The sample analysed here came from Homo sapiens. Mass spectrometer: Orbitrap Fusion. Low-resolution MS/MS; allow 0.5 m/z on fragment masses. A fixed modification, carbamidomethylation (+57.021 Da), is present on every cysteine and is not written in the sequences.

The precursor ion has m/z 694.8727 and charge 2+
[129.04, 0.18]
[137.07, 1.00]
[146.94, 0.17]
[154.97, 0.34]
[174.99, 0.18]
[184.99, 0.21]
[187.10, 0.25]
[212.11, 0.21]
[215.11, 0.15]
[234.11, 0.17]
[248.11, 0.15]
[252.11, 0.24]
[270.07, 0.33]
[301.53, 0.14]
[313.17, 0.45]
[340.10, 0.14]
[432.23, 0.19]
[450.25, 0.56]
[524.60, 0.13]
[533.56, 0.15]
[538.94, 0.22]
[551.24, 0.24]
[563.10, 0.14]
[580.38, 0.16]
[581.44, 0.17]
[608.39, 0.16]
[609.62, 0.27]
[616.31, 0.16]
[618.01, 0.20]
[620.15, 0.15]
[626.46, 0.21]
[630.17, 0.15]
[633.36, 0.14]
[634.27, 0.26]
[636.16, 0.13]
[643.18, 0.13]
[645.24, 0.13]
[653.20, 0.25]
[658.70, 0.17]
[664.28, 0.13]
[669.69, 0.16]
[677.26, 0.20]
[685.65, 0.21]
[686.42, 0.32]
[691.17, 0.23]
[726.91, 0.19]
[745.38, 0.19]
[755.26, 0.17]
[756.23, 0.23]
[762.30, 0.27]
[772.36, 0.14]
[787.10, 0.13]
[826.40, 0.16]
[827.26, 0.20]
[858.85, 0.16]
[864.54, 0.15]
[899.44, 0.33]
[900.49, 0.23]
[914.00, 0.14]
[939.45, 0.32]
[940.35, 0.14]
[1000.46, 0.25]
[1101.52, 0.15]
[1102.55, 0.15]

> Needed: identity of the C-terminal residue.
That is lysine (K).

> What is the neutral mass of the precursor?
1387.731 Da, calculated as (m/z − 1.00728) × 2.

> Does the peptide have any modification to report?
Yes. To report: a heavy SILAC label on K13.

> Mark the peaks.
154.97  y1
212.11  y2
313.17  y3
450.25  y4
634.27  y6
762.30  y7
899.44  y8
1000.46  y9
1101.52  y10
551.24  y10^2+
174.99  b2
755.26  b7
826.40  b8
939.45  b9
137.07  y1-H2O
432.23  y4-H2O
616.31  y6-H2O
745.38  y7-NH3
270.07  b3-H2O
146.94  a2
900.49  y8 isotope
940.35  b9 isotope

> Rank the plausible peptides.
1. SSLTTHQAIHTGK[Label:13C(6)15N(2)] (confident, 99%)

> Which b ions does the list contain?
b2, b7, b8 and b9.

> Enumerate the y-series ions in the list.
y1, y2, y3, y4, y6, y7, y8, y9 and y10.

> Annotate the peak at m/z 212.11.
m/z 212.11, ion y2, the last 2 residues (GK), charge 1+.